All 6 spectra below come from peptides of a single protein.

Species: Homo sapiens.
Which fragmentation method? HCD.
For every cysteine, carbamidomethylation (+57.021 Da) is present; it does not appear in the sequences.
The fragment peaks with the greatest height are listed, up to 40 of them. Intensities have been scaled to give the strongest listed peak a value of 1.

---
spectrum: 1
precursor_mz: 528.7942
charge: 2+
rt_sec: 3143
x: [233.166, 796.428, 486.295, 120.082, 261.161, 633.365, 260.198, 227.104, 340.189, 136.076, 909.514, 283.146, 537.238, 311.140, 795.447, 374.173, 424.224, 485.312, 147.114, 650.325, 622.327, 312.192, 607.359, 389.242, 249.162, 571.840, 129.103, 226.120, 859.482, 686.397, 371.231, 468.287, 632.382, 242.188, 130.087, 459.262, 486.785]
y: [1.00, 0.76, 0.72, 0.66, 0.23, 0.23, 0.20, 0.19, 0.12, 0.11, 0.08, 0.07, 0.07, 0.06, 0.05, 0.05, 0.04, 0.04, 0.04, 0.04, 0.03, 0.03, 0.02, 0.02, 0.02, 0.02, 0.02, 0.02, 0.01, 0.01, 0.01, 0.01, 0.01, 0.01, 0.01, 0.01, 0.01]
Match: FIYFPQ(deam)IK
Chance of being right: 99%
Explained peaks: 120.082 imm F; 129.103 y1-H2O; 130.087 y1-NH3; 136.076 imm Y; 147.114 y1; 227.104 int PQ(deam); 233.166 a2; 242.188 y2-H2O; 260.198 y2; 261.161 b2; 283.146 int YF-CO; 311.140 int YF; 340.189 int PQ(deam)I; 371.231 y3-H2O; 374.173 int FPQ(deam); 389.242 y3; 424.224 b3; 468.287 y4-H2O; 486.295 y4; 537.238 int YFPQ(deam); 633.365 y5; 796.428 y6; 909.514 y7

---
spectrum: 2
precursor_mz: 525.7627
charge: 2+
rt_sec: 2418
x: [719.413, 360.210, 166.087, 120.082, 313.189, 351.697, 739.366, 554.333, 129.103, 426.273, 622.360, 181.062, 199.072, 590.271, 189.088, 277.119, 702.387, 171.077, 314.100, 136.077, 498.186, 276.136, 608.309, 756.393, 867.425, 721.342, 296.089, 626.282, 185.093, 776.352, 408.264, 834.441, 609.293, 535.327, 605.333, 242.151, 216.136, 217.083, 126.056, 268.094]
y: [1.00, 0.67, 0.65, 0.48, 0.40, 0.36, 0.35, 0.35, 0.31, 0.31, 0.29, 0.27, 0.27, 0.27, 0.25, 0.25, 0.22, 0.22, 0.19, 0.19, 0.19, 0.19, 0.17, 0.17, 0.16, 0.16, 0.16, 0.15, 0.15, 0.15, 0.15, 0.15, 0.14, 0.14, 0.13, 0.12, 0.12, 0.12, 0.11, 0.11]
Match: ESDPSKLQF
Chance of being right: 99%
Explained peaks: 120.082 imm F; 166.087 y1; 185.093 int PS; 189.088 a2; 199.072 b2-H2O; 216.136 int SK; 217.083 b2; 242.151 int LQ; 276.136 y2-H2O; 277.119 y2-NH3; 313.189 int PSK; 314.100 b3-H2O; 351.697 y6-NH3++; 360.210 y6++; 426.273 int PSKL; 498.186 b5-H2O; 535.327 y4; 554.333 int PSKLQ; 605.333 y5-NH3; 622.360 y5; 626.282 b6-H2O; 702.387 y6-NH3; 719.413 y6; 739.366 b7-H2O; 834.441 y7; 867.425 b8-H2O

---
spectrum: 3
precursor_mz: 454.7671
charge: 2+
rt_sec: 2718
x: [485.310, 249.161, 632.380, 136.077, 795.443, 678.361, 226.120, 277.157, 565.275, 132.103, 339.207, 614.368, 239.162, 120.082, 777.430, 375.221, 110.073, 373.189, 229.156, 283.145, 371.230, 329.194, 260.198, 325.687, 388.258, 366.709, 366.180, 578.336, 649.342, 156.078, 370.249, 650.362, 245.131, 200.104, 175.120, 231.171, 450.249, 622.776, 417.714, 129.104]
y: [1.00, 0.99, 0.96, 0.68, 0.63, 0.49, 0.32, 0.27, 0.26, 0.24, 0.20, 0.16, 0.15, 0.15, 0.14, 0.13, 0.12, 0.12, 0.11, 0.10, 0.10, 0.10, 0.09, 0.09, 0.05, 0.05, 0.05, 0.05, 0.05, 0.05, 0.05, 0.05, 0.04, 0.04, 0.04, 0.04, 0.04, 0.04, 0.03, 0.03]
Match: IYFPQIK
Chance of being right: 99%
Explained peaks: 120.082 imm F; 129.104 y1-H2O; 136.077 imm Y; 226.120 int PQ; 245.131 int FP; 249.161 a2; 260.198 y2; 277.157 b2; 339.207 int PQI; 370.249 y3-H2O; 371.230 y3-NH3; 373.189 int FPQ; 388.258 y3; 485.310 y4; 632.380 y5; 649.342 b5; 795.443 y6

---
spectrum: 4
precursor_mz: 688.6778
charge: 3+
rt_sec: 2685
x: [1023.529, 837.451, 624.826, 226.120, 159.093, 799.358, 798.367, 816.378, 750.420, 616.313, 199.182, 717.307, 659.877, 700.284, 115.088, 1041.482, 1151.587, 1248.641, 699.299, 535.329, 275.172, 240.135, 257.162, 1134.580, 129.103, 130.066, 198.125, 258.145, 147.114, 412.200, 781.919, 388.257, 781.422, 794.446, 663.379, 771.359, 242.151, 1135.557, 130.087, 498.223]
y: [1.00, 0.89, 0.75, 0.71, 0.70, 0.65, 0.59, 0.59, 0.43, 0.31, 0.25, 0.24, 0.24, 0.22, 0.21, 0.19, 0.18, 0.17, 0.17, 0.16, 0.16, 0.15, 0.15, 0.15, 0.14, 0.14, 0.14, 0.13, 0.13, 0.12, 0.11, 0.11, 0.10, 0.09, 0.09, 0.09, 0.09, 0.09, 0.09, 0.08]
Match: QKEESDVPQWSSQFLQK
Chance of being right: 99%
Explained peaks: 129.103 y1-H2O; 130.087 y1-NH3; 147.114 y1; 159.093 imm W; 198.125 int PQ-CO; 226.120 int PQ; 240.135 b2-NH3; 242.151 int LQ; 257.162 b2; 258.145 y2-NH3; 275.172 y2; 388.257 y3; 412.200 int PQW; 498.223 b4-NH3; 535.329 y4; 616.313 y10-NH3++; 624.826 y10++; 663.379 y5; 699.299 b6-H2O; 700.284 b6-NH3; 717.307 b6; 750.420 y6; 798.367 b7-H2O; 799.358 b7-NH3; 816.378 b7; 837.451 y7; 1023.529 y8; 1041.482 b9; 1151.587 y9; 1248.641 y10

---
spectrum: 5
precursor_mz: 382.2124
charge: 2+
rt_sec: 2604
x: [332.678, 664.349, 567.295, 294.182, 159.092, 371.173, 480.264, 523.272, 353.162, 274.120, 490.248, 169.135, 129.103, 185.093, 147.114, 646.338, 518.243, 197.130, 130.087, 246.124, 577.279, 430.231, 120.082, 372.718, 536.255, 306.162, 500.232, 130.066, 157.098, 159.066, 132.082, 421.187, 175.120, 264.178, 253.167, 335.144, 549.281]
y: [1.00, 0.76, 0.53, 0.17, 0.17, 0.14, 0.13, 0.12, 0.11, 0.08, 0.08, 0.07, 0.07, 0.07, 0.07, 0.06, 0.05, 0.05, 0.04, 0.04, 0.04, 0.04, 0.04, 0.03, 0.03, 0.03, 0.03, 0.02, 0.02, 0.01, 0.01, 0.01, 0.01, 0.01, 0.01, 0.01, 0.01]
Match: VPSWFK
Chance of being right: 99%
Explained peaks: 120.082 imm F; 129.103 y1-H2O; 130.087 y1-NH3; 147.114 y1; 157.098 int PS-CO; 159.092 imm W; 169.135 a2; 185.093 int PS; 197.130 b2; 246.124 int SW-CO; 274.120 int SW; 294.182 y2; 332.678 y5++; 353.162 int PSW-H2O; 371.173 int PSW; 421.187 int SWF; 480.264 y3; 518.243 int PSWF; 549.281 y4-H2O; 567.295 y4; 646.338 y5-H2O; 664.349 y5

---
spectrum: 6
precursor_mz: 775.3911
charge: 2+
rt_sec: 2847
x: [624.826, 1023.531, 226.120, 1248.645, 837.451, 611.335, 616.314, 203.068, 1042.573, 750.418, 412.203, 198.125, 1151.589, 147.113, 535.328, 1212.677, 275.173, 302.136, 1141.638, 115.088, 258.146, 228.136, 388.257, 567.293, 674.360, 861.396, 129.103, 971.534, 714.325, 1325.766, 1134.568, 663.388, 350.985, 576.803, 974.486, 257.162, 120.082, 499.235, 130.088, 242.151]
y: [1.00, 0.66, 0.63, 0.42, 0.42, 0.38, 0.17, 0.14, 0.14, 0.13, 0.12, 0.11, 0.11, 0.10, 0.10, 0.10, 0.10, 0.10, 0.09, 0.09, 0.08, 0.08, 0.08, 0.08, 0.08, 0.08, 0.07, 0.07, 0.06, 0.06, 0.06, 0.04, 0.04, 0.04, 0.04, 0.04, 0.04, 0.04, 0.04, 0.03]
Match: SDVPQWSSQFLQK
Chance of being right: 99%
Explained peaks: 120.082 imm F; 129.103 y1-H2O; 130.088 y1-NH3; 147.113 y1; 198.125 int PQ-CO; 203.068 b2; 226.120 int PQ; 242.151 int LQ; 257.162 y2-H2O; 258.146 y2-NH3; 275.173 y2; 302.136 b3; 388.257 y3; 412.203 int PQW; 499.235 int PQWS; 535.328 y4; 567.293 y9-H2O++; 616.314 y10-NH3++; 624.826 y10++; 663.388 y5; 674.360 y11++; 714.325 int PQWSSQ; 750.418 y6; 837.451 y7; 1023.531 y8; 1134.568 y9-NH3; 1151.589 y9; 1248.645 y10

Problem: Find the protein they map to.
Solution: Abasic site processing protein HMCES (HMCES, Q96FZ2).

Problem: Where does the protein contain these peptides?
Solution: VPSWFK (78-83), ESDPSKLQF (84-92), FIYFPQIK (141-148), IYFPQIK (142-148), QKEESDVPQWSSQFLQK (305-321), SDVPQWSSQFLQK (309-321).

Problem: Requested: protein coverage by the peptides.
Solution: The protein has 354 residues and they cover 40 of them (11%).